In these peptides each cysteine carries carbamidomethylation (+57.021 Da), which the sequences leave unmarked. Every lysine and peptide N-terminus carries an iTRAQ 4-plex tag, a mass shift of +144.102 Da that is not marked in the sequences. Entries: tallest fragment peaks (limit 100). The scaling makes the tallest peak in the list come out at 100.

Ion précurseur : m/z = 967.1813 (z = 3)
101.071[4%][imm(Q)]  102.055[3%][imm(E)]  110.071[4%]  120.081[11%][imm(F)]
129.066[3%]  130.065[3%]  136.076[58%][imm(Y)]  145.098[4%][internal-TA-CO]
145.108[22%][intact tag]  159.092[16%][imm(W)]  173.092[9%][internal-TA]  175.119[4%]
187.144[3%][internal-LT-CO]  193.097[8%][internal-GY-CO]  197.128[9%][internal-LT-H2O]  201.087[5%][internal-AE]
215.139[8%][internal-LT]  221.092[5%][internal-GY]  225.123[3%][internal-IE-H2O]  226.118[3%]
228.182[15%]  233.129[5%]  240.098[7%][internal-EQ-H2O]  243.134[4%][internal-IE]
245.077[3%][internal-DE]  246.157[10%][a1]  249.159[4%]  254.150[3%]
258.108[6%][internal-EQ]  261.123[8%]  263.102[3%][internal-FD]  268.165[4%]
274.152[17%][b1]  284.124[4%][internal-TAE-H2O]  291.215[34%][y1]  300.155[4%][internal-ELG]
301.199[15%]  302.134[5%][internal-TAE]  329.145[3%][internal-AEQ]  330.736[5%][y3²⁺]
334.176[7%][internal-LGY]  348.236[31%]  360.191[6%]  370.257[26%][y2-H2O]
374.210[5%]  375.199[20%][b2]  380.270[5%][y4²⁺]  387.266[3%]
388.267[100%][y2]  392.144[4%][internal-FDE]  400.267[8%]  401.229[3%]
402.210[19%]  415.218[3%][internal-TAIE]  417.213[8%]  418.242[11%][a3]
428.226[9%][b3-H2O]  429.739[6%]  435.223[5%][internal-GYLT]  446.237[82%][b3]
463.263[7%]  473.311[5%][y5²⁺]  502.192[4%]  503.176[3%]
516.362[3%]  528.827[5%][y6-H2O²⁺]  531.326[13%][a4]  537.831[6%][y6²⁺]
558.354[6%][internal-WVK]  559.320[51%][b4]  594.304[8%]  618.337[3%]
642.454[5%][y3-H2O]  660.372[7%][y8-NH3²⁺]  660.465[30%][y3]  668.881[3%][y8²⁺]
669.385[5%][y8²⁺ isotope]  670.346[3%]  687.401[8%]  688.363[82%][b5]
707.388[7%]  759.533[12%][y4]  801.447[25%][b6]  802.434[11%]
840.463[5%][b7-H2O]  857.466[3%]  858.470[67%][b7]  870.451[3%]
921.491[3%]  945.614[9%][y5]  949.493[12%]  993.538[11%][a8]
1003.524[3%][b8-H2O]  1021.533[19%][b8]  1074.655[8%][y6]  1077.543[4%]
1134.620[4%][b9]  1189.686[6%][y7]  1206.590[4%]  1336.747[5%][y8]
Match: ETAIELGYLTAEQFDEWVKPK, probability 99%
Calculated monoisotopic mass: 2898.5380 Da
Precursor error: -5.5 ppm
Share of listed intensity explained: 79%
Backbone bonds with an ion: 17 of 20
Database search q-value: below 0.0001
Order not fixed by the main ion series: T10-Q13

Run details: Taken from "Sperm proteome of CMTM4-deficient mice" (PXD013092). organism=Mus musculus. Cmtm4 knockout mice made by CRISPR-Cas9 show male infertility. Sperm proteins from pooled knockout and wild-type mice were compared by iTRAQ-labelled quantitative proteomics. Enzymatic digestion was performed using trypsin. MS instrument: Q Exactive.